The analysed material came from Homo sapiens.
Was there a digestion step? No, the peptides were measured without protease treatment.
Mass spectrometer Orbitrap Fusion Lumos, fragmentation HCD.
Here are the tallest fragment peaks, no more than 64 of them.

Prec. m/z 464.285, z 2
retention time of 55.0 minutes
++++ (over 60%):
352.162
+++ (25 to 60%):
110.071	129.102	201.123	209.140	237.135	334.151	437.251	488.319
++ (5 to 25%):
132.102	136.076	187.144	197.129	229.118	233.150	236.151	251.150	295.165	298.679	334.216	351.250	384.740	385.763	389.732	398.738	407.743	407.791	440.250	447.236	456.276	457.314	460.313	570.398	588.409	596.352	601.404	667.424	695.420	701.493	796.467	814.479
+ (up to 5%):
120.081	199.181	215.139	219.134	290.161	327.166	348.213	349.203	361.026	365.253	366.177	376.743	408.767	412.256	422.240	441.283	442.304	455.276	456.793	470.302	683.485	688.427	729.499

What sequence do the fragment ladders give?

The precursor has m/z 464.285 and charge 2+, which gives a neutral mass of 926.555 Da.

Starting from water plus a proton (19.018), the y series reads from the C-terminus:
y1 132.102: +113.084 = L/I
y2 233.150: +101.048 = T
y4 488.319: +255.169 = a gap, perhaps R + V
y5 601.404: +113.085 = L/I
y6 729.499: +128.095 = K
Last y ion to whole peptide (MH+): 198.06 = a stretch of undetermined residues

Start at 1.007 (a proton) and follow the b series from the N-terminus:
b ion 327.166: +326.159 = a stretch of undetermined residues
b ion 440.250: +113.084 = L/I
b ion 596.352: +156.102 = R
b ion 695.420: +99.068 = V
b ion 796.467: +101.047 = T
From the last b ion to the whole peptide (MH+ - H2O): 113.09 = L/I

Putting the steps together: {198.06}KLRVTL. This is not a full sequence. Mass does not tell L from I, so L stands for either.

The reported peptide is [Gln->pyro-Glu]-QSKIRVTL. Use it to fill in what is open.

[Gln->pyro-Glu]-QS accounts for the 198.06 gap (calc. 198.064).
Total: 926.555 Da calculated, 926.555 Da from the precursor.

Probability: 99%
Fragment assignments: 132.102 y1, 215.139 y2-H2O, 233.150 y2, 236.151 y4-NH3++, 298.679 b5++, 327.166 b3, 348.213 b6++, 365.253 y6++, 389.732 b7-H2O++, 398.738 b7++, 408.767 y7++, 412.256 a4, 422.240 b4-H2O, 440.250 b4, 455.276 precursor-H2O++, 488.319 y4, 596.352 b5, 601.404 y5, 667.424 a6, 695.420 b6, 729.499 y6, 796.467 b7